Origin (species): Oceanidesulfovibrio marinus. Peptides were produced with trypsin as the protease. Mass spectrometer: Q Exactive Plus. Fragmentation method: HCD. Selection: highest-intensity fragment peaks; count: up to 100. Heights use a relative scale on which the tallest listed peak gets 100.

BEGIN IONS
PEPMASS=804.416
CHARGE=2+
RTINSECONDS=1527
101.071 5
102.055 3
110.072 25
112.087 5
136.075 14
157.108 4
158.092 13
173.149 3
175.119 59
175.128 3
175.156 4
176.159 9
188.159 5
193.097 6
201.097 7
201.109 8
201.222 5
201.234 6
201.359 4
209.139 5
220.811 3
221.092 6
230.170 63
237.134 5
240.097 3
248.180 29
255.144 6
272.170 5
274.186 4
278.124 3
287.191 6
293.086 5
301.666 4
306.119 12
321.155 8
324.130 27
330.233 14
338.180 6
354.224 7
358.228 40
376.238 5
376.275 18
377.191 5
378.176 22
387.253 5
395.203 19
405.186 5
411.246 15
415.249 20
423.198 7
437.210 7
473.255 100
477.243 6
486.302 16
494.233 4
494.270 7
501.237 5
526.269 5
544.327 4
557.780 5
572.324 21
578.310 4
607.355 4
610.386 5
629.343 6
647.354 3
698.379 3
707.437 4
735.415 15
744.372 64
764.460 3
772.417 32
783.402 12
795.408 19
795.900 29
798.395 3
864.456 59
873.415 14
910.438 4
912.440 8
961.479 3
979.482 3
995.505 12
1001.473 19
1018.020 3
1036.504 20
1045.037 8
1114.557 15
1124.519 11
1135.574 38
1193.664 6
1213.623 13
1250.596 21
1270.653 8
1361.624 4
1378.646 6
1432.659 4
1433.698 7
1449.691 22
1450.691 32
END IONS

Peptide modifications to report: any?
Yes, as follows: a TMT 6/10/11-plex tag on the N-terminus.

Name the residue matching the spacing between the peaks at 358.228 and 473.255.
Difference 115.027, in line with aspartate (D) (residue mass 115.027).

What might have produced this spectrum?
[TMT6plex]-QDVGDEQLVGYR
ID confidence: 99%

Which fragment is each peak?
473.26 b_2
744.37 b_5
230.17 cleaved tag
175.12 y_1
864.46 y_7
358.23 b_1
1135.57 y_10
795.90 prec-NH3²⁺
378.18 y_3-NH3
1250.60 y_11
572.32 b_3
1036.50 y_9
1001.47 b_7
395.20 y_3
795.41 prec-H2O²⁺
1114.56 b_8
735.42 y_6
873.42 b_6
136.08 imm(Y)
330.23 a_1
1213.62 b_9
158.09 y_1-NH3
321.16 y_2-NH3
1270.65 b_10
494.27 y_4
1433.70 b_11
221.09 internal-GY
629.34 b_4
193.10 internal-GY-CO
338.18 y_2
477.24 y_4-NH3
377.19 y_3-H2O
101.07 imm(Q)
112.09 imm(R-NH3)
157.11 y_1-H2O
544.33 a_3
607.36 y_5
979.48 y_8
102.06 imm(E)
961.48 y_8-H2O

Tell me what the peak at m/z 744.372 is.
Peak m/z 744.372 -> b_5: the first 5 residues (QDVGD), charge 1+.